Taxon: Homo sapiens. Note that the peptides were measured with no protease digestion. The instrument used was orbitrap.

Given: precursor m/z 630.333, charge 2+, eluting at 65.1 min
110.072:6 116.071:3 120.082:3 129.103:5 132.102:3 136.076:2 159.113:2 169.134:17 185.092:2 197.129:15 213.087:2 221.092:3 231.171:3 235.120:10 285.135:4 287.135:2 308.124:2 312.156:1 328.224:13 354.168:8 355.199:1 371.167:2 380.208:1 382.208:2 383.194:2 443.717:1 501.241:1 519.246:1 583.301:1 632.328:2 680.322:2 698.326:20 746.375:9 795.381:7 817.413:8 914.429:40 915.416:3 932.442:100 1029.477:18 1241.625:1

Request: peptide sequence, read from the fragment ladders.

At charge 2+, a precursor m/z of 630.333 gives a neutral mass of 1258.651 Da.

y ions in order from the C-terminus, measured from water plus a proton (19.018):
y1 132.102: +113.084 = L/I
y2 231.171: +99.069 = V
y3 328.224: +97.053 = P
From the final y ion to the whole peptide (MH+): 931.43 = a gap, left open

b ladder, starting at 1.007 for a proton, read from the N-terminus:
b2 235.120: +234.113 = a gap, perhaps A + Y, or F + S, or H + P
b4 519.246: +284.126 = a gap, perhaps F + H
b5 632.328: +113.082 = L/I
b6 746.375: +114.047 = N
b7 817.413: +71.038 = A
b8 932.442: +115.029 = D
From the last b ion to the whole peptide (MH+ - H2O): 309.21 = a gap, left open

Together the steps give <234.113><284.126>LNADPVL, with each open stretch written as its mass. I and L are not distinguished.

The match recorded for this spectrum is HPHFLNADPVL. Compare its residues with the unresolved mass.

234.113 Da is HP, whose residues add up to 234.112.
284.126 Da is HF, whose residues add up to 284.127.
Peptide mass: 1258.646 Da (calculated).

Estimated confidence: confident
Ion assignments: 932.442 [b8], 914.429 [b8-H2O], 169.134 [internal PV-CO], 197.129 [internal PV], 328.224 [y3], 235.120 [b2], 746.375 [b6], 354.168 [b3-H2O], 817.413 [b7], 110.072 [imm H], 285.135 [internal HF], 120.082 [imm F], 915.416 [b8-NH3], 231.171 [y2], 132.102 [y1], 383.194 [internal ADPV], 185.092 [internal DP-CO], 632.328 [b5], 213.087 [internal DP], 519.246 [b4], 501.241 [b4-H2O], 312.156 [internal DPV]